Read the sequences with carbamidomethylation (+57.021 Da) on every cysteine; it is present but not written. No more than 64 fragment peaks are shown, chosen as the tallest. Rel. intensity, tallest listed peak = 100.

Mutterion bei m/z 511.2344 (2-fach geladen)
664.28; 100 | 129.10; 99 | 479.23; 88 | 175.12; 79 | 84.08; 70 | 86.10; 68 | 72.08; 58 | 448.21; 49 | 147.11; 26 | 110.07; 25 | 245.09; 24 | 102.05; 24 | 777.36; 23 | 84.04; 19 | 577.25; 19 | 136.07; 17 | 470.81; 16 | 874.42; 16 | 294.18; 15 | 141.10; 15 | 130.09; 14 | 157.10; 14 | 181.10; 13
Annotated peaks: 84.04 immonium E-18 | 86.10 immonium L/I | 102.05 immonium E | 175.12 y1 | 181.10 b2-64 | 245.09 b2 | 294.18 b3-64 | 448.21 y4 | 479.23 prec-64^2 | 577.25 y5 | 664.28 y6 | 777.36 y7 | 874.42 y8
Peptide candidates:
1) M[+15.9949]PLSEASDR (0.99)
Modified residues: oxidation on M1 | Chemical formula: C40H68N12O17S | Error: -0.4 ppm | Intensity explained: 60% | Bond coverage: 6 of 8 | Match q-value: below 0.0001 | From protein: Ribosome-releasing factor 2, mitochondrial (Gfm2, Q8R2Q4) | Residues: 259-267 | Species: Mus musculus | Observed mass: 1020.454 Da

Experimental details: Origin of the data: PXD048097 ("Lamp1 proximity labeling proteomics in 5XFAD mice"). Source organism: Mus musculus. Proteolysis was carried out with trypsin. Fragmentation was carried out by HCD, with Q Exactive as the instrument.